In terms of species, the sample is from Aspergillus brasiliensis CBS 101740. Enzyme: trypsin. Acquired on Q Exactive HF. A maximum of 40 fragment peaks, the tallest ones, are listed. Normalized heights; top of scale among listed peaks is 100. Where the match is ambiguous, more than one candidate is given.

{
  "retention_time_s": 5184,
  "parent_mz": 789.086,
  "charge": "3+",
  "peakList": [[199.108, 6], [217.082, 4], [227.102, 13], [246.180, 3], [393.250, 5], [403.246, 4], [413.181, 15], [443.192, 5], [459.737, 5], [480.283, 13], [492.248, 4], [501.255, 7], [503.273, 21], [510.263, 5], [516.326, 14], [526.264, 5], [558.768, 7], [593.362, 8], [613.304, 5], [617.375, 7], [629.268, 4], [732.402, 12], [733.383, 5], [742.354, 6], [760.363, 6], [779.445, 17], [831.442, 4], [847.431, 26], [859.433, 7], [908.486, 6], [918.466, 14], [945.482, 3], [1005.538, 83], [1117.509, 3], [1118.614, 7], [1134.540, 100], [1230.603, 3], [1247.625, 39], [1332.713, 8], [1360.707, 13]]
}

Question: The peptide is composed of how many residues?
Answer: 20 residues long.

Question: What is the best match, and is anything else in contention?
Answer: RVFITDDATDLIPEWLSFVK
Conf.: 0.99

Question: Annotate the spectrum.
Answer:
1134.54 → b10
1005.54 → y8
1247.63 → b11
847.43 → b7
503.27 → y8^2
779.45 → y6
413.18 → internal PEW
516.33 → b4
918.47 → b8
227.10 → internal PE
480.28 → y4
1360.71 → b12
732.40 → b6
1332.71 → a12
593.36 → y5
501.26 → b9-H2O^2
1118.61 → y9
558.77 → b10-H2O^2
617.38 → b5
760.36 → internal PEWLSF
908.49 → y7
199.11 → internal PE-CO
459.74 → b8^2
526.26 → internal IPEW
393.25 → y3
510.26 → b9^2
217.08 → internal TD
403.25 → b3
1230.60 → b11-NH3
1117.51 → b10-NH3
246.18 → y2

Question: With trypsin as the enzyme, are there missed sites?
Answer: Yes: after R1 (1 in all).

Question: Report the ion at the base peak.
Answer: m/z 1134.540 is due to b10, that is, the first 10 residues (RVFITDDATD), charge 1+.